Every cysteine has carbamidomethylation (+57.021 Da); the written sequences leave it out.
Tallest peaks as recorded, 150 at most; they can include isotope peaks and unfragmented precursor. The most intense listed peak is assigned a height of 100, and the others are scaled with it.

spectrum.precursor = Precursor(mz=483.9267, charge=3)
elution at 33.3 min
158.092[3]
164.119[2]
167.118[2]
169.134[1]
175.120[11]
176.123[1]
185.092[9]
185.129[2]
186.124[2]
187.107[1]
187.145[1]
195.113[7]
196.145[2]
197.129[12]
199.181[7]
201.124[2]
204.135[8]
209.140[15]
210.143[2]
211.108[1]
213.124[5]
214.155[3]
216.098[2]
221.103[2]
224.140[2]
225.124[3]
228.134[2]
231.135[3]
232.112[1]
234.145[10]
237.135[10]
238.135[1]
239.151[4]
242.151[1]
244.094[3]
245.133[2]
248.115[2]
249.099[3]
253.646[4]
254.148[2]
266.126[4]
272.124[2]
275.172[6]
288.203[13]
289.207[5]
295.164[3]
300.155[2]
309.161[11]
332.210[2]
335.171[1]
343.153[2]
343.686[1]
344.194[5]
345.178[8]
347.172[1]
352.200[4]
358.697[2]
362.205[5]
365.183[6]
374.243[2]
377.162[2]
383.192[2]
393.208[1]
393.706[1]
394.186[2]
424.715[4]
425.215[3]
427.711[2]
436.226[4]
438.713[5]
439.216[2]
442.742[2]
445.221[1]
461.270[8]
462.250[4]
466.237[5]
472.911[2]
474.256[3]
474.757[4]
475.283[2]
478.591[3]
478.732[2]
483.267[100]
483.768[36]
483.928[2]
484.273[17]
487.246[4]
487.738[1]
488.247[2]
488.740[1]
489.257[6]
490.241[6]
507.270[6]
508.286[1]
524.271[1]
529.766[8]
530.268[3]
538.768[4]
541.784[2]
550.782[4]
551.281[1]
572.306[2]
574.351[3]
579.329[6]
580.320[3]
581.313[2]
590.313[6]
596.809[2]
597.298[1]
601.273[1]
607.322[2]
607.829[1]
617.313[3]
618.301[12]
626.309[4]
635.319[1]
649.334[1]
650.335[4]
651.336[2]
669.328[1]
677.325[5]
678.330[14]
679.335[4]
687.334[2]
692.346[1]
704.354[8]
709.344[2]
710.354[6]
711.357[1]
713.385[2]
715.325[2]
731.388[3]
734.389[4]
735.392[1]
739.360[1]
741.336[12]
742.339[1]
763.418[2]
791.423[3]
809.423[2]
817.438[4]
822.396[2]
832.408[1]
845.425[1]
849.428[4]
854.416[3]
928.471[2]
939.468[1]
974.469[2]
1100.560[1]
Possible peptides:
1. HVITGAHCVTVAGK - very high, 99%
PTMs: only the fixed ones; Mass error: +1.7 ppm; Matched intensity: 17%; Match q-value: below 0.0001; Source protein: Peptidase S1 domain-containing protein (A0A8R1WIG0); Residues: 276-289; Species: Bombyx mori; Order taken from the database: H1-V2, T4-G5, G13-K14
Peaks accounted for: 204.135 = y2, 275.172 = y3, 374.243 = y4, 475.283 = y5, 574.351 = y6, 734.389 = y7, 436.226 = y8 2+, 1100.560 = y11, 550.782 = y11 2+, 607.322 = y12 2+, 237.135 = b2, 508.286 = b5, 579.329 = b6, 358.697 = b7 2+, 438.713 = b8 2+, 538.768 = b10 2+, 186.124 = y2-H2O, 187.107 = y2-NH3, 854.416 = y8-NH3, 427.711 = y8-NH3 2+, 332.210 = b3-H2O, 529.766 = b10-H2O 2+, 209.140 = a2, 483.928 = precursor 3+, 228.134 = internal VAG, 266.126 = internal GAH, 210.143 = a2 isotope, 439.216 = b8 2+ isotope, 530.268 = b10-H2O 2+ isotope, 551.281 = y11 2+ isotope, 735.392 = y7 isotope
Likely co-fragmented peptide: QLQHQLNEVQSK (3+), giving 234.145 = y2, 242.151 = b2, 362.205 = y3, 461.270 = y4, 507.270 = b4, 590.313 = y5

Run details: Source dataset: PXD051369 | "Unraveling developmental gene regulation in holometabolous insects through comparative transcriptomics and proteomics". Sample origin: Bombyx mori. The sample: material: whole animal; time: pupa, day 3 post-pupation; stage: pupa. Proteins were digested with trypsin. Instrument: Orbitrap Exploris 480; fragmentation: HCD.